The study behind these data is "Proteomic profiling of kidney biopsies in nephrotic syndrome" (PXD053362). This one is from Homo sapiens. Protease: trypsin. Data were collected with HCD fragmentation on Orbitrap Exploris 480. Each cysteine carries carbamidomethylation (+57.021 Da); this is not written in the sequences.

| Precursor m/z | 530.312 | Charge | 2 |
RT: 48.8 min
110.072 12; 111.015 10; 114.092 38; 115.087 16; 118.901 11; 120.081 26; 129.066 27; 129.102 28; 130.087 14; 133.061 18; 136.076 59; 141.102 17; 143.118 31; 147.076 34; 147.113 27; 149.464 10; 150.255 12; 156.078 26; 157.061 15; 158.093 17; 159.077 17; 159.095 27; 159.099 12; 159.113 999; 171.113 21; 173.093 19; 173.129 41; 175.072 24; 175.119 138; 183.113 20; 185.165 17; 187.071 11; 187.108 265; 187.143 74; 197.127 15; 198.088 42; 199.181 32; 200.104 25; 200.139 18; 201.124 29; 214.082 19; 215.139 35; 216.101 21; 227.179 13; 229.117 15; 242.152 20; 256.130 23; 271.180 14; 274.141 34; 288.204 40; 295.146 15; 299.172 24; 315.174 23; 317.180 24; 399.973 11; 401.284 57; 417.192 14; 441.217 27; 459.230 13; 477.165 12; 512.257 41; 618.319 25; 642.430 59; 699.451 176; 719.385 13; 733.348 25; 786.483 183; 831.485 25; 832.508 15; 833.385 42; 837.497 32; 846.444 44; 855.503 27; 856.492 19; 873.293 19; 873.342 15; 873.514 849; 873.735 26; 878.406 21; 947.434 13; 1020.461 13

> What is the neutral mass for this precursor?
1058.609 Da, from (m/z − 1.00728) × 2.

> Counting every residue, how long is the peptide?
Number of residues: 10.

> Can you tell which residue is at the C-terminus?
Arginine (R).

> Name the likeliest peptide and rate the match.
SVSSGIQLIR - confident

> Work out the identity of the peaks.
- y1, 175.119
- y2, 288.204
- y3, 401.284
- y5, 642.430
- y6, 699.451
- y7, 786.483
- y8, 873.514
- b2, 187.108
- b3, 274.141
- y1-NH3, 158.093
- y2-NH3, 271.180
- y8-H2O, 855.503
- y8-NH3, 856.492
- b3-H2O, 256.130
- a2, 159.113
- int(GI-CO), 143.118
- int(SS-CO), 147.076
- int(SS-H2O), 157.061
- int(GI), 171.113
- int(SS), 175.072
- int(IQ), 242.152
- int(GIQ), 299.172